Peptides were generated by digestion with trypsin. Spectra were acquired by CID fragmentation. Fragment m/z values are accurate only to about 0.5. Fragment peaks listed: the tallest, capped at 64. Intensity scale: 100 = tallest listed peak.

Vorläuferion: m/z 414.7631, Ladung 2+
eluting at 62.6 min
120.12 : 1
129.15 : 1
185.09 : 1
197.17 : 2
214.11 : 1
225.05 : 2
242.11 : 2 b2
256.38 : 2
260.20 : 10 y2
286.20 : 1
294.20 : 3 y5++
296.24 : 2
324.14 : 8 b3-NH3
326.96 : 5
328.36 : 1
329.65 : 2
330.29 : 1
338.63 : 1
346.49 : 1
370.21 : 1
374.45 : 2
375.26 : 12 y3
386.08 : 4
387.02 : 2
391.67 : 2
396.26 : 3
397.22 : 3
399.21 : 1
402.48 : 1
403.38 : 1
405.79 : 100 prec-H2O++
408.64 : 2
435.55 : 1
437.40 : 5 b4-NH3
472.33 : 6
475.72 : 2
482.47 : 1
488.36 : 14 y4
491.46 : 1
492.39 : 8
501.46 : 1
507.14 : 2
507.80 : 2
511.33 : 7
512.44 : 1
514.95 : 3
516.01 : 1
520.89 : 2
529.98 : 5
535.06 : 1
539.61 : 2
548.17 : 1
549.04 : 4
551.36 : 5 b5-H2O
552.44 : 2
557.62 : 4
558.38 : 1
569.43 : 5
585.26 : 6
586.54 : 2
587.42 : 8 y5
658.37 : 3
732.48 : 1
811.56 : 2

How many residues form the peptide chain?
Length: 7 residues.

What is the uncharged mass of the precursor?
M = (m/z − 1.00728) × 2 = 827.512 Da.

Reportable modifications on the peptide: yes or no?
No, none.

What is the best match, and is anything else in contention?
QIVLDLK
How sure: highly likely

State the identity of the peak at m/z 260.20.
m/z 260.20 is labelled y2, which refers to the last 2 residues (LK), charge 1+.

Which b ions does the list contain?
b2.

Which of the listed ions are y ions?
y2, y3, y4 and y5.

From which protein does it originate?
Holliday junction branch migration complex subunit RuvA (ruvA, A6QHI4), residues 122 to 128.